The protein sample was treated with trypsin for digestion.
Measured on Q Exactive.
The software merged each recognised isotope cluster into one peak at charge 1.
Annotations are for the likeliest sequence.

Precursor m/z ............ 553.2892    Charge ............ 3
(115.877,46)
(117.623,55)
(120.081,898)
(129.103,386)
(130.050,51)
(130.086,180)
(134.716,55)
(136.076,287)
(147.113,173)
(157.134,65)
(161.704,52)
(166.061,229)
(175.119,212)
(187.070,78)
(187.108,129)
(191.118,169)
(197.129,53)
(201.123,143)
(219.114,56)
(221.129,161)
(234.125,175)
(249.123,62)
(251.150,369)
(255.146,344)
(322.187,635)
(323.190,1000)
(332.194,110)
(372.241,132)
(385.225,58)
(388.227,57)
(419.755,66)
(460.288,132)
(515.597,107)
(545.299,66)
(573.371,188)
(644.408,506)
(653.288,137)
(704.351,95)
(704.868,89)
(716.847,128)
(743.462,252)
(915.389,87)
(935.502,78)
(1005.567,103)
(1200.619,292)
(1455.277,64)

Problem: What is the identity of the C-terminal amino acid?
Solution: Lysine, written K.

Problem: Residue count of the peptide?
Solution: Length: 15 residues.

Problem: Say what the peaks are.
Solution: 147.113 [y1+ +K], 332.194 [y3+ +NA], 460.288 [y4+ +K], 573.371 [y5+ +L], 644.408 [y6+ +A], 372.241 [y7++ +V], 1005.567 [y9+ +FD], 704.351 [y13++], 515.597 [y14+++ +H], 251.150 [b2+ +IH], 653.288 [b6+], 915.389 [b8+ +FD], 129.103 [y1-H2O+], 130.086 [y1-NH3+], 201.123 [y2-NH3+], 120.081 [F immonium]

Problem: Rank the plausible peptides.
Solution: IHSGEEFDVALKNAK
Conf.: firm